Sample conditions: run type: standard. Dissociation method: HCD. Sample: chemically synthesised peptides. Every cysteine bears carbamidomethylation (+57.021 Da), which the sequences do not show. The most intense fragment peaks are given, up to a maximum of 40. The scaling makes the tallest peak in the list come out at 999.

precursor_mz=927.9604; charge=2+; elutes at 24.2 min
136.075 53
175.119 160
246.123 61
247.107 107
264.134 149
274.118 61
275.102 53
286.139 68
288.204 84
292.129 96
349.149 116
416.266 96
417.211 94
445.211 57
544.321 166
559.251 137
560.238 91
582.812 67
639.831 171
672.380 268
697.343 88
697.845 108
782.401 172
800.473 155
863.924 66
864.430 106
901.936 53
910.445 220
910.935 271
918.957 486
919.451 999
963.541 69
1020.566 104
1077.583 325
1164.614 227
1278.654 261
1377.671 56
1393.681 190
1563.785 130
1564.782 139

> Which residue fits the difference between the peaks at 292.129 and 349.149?
The spacing of 57.020 matches glycine (G), whose residue mass is 57.021.

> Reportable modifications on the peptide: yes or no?
No, none to report.

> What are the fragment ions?
y1 +R	175.119
y2 +L	288.204
y3 +Q	416.266
y4 +Q	544.321
y5 +Q	672.380
y6 +K	800.473
y7 +Y	963.541
y8 +G	1020.566
y9 +G	1077.583
y10 +S	1164.614
y10(2+)	582.812
y11 +N	1278.654
y11(2+)	639.831
y12 +D	1393.681
y12(2+)	697.343
y14 +GL	1563.785
y14(2+)	782.401
y15(2+) +Y	863.924
b2 +QY	292.129
b3 +G	349.149
b2-H2O	274.118
b2-NH3	275.102
b4-NH3	445.211
b5-H2O	559.251
b5-NH3	560.238
a2	264.134
precursor-H2O(2+)	918.957
precursor-NH3(2+)	919.451
GLD internal	286.139
immonium Y	136.075
y12(2+) 13C	697.845
y15(2+) 13C	864.430
y14 13C	1564.782

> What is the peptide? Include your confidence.
QYGLDNSGGYKQQQLR
Estimated confidence: near certain

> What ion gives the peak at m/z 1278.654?
You are looking at y11 at m/z 1278.654, which corresponds to the last 11 residues (NSGGYKQQQLR), charge 1+.

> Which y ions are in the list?
y1, y2, y3, y4, y5, y6, y7, y8, y9, y10, y11, y12, y14 and y15.

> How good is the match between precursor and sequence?
Against the calculated m/z of 927.9583, the error is +2.3 ppm.

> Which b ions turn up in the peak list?
b2 and b3.